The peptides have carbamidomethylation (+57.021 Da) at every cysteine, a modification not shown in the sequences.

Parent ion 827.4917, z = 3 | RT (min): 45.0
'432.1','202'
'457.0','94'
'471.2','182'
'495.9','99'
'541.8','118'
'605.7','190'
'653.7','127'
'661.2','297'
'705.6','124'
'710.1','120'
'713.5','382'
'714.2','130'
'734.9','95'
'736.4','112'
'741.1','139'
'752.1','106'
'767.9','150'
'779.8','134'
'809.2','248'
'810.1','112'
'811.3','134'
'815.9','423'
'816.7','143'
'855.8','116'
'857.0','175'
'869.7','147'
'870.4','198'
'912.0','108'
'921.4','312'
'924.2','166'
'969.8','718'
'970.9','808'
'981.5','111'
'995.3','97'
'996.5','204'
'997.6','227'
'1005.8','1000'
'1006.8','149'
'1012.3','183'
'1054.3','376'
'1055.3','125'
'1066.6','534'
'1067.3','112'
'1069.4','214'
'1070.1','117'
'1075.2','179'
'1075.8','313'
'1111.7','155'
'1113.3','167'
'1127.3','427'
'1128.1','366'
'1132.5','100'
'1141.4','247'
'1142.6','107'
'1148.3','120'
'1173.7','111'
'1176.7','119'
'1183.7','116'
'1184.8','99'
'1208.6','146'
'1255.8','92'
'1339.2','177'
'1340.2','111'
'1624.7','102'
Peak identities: y4 432.1, y7 741.1, y9 997.6, y10 1054.3, y11 1141.4, y14++ 734.9, y16++ 855.8, y18++ 969.8, y19++ 1005.8, y20++ 1069.4, y21++ 1127.3, y22++ 1183.7, b4 471.2, b9 1012.3, b10 1113.3, b13++ 714.2, b16++ 870.4, b20++ 1075.8, b9-NH3 995.3, b12-H2O++ 661.2, b20-H2O++ 1066.6, y10 isotope 1055.3, y11 isotope 1142.6
Proposed peptide: NLDKAVEELTLISGQKPVITLAK - almost certain
Theoretical neutral mass: 2479.4261 Da
Explained intensity: 47%
Bond coverage: 14 of 22
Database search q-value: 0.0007
From protein: Large ribosomal subunit protein uL5 (rplE, A0A2T5IP92)
Location: 49-71
Species: Trichococcus patagoniensis
Stretches of unproven order: V6-E7, E8-L9, Q15-K16, P17-I19, L21-K23

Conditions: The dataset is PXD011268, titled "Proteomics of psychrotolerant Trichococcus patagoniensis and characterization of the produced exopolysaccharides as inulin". Sampled organism(s): Trichococcus patagoniensis. Sample details: strain: DSM 18806T; material: cells; treatment: growth at 0 °C; extract: French press lysate, in-gel tryptic digest; fraction: gel slice d. Protease used: trypsin. The instrument was LTQ Orbitrap, and the fragmentation method was CID. Expect fragment mass errors of up to 0.5 m/z.